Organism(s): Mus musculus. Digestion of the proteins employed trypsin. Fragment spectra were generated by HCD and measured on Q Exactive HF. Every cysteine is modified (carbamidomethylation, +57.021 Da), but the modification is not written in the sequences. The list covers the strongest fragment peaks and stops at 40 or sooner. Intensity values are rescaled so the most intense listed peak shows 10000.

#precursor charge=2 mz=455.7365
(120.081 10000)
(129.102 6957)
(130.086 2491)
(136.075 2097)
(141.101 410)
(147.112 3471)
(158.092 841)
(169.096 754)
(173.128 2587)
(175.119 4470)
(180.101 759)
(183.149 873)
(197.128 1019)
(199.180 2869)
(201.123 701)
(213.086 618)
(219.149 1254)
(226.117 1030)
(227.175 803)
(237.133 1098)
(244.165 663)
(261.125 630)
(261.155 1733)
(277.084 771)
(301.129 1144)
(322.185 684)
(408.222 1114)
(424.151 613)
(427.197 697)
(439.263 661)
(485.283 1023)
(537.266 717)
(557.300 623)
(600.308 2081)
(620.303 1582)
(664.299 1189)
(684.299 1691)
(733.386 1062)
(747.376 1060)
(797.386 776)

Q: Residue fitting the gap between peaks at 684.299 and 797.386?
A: The separation is 113.087, consistent with leucine or isoleucine (L/I) at residue mass 113.084.

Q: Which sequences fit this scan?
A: ILM(ox)EFNK
Confidence in the match: 99%
Other candidates: none

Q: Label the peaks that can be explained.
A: [(147.112, "y1"), (261.155, "y2"), (408.222, "y3"), (537.266, "y4"), (684.299, "y5"), (797.386, "y6"), (227.175, "b2"), (129.102, "y1-H2O"), (130.086, "y1-NH3"), (620.303, "y5-CH4SO"), (733.386, "y6-CH4SO"), (199.180, "a2"), (424.151, "internal-M(ox)EF"), (120.081, "immonium F")]

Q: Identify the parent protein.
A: Structural maintenance of chromosomes protein 3 (Smc3, Q9CW03), residues 572 to 578.

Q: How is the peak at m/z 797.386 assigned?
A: For m/z 797.386, the assignment is y6: the last 6 residues (LMEFNK), charge 1+.

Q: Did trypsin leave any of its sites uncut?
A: Missed cleavages: none.